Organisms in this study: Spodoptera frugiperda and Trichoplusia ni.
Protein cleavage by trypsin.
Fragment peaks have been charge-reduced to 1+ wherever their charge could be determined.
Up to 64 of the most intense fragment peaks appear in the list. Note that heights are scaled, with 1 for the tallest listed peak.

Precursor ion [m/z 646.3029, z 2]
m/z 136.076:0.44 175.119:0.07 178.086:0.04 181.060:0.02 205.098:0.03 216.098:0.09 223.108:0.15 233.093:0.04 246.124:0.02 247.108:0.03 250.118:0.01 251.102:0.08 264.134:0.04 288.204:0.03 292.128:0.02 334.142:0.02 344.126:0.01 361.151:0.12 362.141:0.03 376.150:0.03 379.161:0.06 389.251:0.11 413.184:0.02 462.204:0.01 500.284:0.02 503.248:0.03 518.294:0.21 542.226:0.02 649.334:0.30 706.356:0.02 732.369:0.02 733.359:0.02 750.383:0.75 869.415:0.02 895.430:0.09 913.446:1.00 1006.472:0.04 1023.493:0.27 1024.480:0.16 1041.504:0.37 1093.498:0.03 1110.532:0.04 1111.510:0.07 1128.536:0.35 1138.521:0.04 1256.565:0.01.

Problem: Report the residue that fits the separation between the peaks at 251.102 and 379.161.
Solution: The peaks are 128.059 apart, matching glutamine (Q) with residue mass 128.059.

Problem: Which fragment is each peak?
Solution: 175.119: y1 +R, 288.204: y2 +L, 389.251: y3 +T, 518.294: y4 +E, 649.334: y5 +M, 750.383: y6 +T, 913.446: y7 +Y, 1041.504: y8 +Q, 1128.536: y9 +S, 251.102: b2 +YS, 379.161: b3 +Q, 542.226: b4 +Y, 500.284: y4-H2O, 732.369: y6-H2O, 733.359: y6-NH3, 895.430: y7-H2O, 1023.493: y8-H2O, 1024.480: y8-NH3, 1110.532: y9-H2O, 1111.510: y9-NH3, 233.093: b2-H2O, 361.151: b3-H2O, 223.108: a2, 216.098: SQ internal, 264.134: QY-CO internal, 292.128: QY internal, 344.126: TME-H2O internal, 362.141: TME internal, 136.076: Y immonium

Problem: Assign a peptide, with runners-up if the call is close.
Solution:
1. YSQYTMETLR (prob. 99%)

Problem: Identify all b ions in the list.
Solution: b2, b3 and b4.